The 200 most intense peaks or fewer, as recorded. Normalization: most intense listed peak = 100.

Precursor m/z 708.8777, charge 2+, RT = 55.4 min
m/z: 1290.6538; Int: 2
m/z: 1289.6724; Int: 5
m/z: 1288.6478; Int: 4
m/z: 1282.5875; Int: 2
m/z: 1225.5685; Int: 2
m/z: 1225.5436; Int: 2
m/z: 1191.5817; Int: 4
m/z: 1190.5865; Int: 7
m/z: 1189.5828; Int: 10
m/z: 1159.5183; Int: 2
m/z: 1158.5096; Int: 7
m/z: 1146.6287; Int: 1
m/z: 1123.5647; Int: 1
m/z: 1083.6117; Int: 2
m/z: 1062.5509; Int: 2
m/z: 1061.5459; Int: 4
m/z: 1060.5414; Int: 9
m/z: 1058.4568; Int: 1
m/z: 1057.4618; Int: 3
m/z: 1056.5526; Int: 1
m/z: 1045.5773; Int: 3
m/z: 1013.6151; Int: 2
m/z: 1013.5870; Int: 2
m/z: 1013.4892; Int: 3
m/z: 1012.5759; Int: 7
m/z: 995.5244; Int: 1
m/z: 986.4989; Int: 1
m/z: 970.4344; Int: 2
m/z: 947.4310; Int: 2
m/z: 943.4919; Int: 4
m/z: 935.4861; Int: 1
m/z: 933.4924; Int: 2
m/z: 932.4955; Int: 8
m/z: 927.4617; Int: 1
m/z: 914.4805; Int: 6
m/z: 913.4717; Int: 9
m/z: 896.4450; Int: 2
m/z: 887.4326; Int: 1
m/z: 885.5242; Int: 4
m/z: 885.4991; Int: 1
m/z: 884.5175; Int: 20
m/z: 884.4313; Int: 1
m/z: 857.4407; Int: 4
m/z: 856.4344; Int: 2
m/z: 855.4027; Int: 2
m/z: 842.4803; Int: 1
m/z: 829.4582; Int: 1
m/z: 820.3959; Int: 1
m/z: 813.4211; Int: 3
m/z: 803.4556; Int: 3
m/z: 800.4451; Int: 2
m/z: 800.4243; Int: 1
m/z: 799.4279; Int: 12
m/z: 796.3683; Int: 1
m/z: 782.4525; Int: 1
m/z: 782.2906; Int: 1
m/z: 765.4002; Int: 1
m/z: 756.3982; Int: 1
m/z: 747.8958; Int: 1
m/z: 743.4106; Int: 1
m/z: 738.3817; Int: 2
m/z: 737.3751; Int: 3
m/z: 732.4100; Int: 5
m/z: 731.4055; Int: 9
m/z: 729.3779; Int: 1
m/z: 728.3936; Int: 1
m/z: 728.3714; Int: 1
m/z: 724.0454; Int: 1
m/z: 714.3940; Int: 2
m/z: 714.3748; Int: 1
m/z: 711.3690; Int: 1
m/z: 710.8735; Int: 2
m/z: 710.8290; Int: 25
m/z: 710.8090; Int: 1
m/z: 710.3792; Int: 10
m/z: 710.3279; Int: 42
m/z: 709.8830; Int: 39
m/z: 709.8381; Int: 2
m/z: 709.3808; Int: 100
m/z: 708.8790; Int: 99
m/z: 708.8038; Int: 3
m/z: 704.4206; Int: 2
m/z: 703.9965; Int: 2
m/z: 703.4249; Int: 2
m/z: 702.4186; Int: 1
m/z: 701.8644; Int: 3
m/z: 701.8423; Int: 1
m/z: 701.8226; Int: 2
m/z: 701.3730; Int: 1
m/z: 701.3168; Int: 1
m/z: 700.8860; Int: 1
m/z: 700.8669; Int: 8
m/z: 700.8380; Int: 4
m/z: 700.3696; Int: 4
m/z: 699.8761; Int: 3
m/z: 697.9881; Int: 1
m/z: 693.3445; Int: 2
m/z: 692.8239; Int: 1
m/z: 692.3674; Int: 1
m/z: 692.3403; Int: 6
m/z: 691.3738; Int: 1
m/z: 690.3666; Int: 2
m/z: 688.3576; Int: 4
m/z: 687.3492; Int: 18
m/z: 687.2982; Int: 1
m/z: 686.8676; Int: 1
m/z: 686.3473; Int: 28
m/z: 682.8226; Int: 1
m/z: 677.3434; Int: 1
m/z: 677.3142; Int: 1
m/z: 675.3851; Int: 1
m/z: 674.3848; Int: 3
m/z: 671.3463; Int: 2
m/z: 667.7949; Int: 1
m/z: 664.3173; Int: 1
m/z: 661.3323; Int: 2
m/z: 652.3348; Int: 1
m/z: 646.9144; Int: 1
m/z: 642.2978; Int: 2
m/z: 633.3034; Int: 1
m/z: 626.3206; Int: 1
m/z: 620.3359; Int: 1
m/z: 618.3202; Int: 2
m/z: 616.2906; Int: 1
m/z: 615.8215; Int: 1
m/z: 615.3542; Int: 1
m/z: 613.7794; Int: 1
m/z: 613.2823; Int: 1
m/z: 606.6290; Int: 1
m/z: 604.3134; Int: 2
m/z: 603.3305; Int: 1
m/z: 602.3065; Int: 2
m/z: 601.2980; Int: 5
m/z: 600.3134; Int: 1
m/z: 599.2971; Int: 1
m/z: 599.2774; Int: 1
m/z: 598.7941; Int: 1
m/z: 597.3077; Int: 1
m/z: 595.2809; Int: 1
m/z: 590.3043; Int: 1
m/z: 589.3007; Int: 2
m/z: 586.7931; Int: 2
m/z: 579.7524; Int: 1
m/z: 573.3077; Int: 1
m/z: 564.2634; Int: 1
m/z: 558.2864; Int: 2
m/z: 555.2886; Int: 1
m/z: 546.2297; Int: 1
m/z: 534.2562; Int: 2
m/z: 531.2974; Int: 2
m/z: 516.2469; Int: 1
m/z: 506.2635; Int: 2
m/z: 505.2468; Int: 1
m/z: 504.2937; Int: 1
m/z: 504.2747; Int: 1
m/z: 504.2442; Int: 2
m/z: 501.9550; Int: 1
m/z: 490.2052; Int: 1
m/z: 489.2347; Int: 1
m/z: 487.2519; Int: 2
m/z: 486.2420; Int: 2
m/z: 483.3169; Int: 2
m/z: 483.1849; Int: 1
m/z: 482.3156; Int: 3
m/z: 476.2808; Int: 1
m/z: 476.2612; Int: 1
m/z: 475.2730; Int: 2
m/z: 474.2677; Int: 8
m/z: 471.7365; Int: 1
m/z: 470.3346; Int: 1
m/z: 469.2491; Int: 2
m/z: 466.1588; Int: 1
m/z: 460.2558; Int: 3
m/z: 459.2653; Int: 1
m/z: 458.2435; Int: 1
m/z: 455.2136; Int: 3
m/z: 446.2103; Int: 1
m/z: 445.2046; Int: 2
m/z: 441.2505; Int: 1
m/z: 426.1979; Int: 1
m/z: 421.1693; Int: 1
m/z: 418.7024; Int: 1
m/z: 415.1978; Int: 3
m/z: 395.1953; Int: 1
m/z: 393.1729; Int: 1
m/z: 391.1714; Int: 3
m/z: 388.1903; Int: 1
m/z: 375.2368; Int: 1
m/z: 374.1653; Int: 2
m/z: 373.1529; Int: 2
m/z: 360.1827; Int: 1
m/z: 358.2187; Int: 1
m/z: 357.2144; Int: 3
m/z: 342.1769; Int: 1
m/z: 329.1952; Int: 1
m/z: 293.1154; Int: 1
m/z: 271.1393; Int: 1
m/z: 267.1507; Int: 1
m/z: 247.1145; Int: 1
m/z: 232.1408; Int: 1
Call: KVEFNLPDLEGR
Probability: 0.99
Modifications: none; Elemental formula: C63H101N17O20; Calculated monoisotopic mass: 1415.7409 Da; Share of listed intensity explained: 55%; Cleavages seen: 10 of 11; Precursor neutral mass: 1415.741 Da; Residues whose order the peaks leave open: G11-R12
Labelled peaks:
- 232.1408: y2
- 357.2144: b3
- 358.2187: b3 M+1
- 455.2136: int PDLE
- 474.2677: y4
- 475.2730: y4 M+1
- 487.2519: b4-NH3
- 504.2442: int EFNL
- 504.2747: b4
- 505.2468: int EFNL M+1
- 586.7931: y10-NH3++
- 589.3007: y5
- 590.3043: y5 M+1
- 600.3134: b5-H2O
- 601.2980: b5-NH3
- 602.3065: b5-NH3 M+1
- 618.3202: b5
- 686.3473: y6
- 687.3492: y6 M+1
- 688.3576: y6 M+2
- 699.8761: p-H2O++
- 700.3696: p-NH3++
- 708.8790: p++
- 709.3808: p++ M+1
- 709.8830: p++ M+2
- 710.3792: p++ M+3
- 714.3940: b6-NH3
- 731.4055: b6
- 732.4100: b6 M+1
- 799.4279: y7
- 800.4243: y7 M+1
- 896.4450: y8-NH3
- 913.4717: y8
- 914.4805: y8 M+1
- 943.4919: b8
- 1056.5526: b9
- 1060.5414: y9
- 1061.5459: y9 M+1
- 1062.5509: y9 M+2
- 1189.5828: y10
- 1190.5865: y10 M+1
- 1191.5817: y10 M+2
- 1288.6478: y11

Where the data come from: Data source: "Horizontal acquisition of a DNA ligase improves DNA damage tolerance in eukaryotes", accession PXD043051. Source species: Adineta vaga. Enzymatic digestion was performed using trypsin. Spectrometer: timsTOF Pro.